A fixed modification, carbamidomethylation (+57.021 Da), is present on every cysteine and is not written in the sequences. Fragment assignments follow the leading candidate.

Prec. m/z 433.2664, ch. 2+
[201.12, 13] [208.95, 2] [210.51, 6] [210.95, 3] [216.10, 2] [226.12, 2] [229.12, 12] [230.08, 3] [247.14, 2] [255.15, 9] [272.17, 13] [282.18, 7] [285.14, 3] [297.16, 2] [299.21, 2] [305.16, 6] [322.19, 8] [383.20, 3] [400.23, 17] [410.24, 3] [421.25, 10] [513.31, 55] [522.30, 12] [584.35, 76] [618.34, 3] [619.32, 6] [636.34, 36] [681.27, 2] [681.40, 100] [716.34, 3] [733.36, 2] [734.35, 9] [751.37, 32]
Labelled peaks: y6 681.40, y5 584.35, y4 513.31, y3 400.23, y2 272.17, y2-NH3 255.15, b3 282.18, internal PAIQ 410.24, y3-NH3 383.20, internal QP 226.12
Matches:
1) LAPAIQPR (near certain, 99%)
Chemical formula: C39H68N12O10
Calculated mass: 864.5181 Da
Mass error: +0.1 ppm
Share of listed intensity explained: 61%
Bonds covered: 5 of 7
Precursor neutral mass: 864.518 Da

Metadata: Species in the dataset: Synechococcus sp. and Picosynechococcus sp. PCC 7002. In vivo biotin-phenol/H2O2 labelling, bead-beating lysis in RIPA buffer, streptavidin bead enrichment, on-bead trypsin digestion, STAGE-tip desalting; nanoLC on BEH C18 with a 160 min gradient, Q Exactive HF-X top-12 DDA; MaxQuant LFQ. Sample details: strain: PCC 7002; material: cells; medium: A+ medium, 37 °C, continuous light; treatment: biotin-phenol 2.5 mM 30 min then H2O2 10 mM 1 min (APEX2 labelling); extract: streptavidin enrichment of biotinylated proteins, on-bead trypsin digest. Digestion was done with trypsin. MS instrument: Q Exactive HF-X. Charge deconvolution was applied to those fragments whose charge was readable.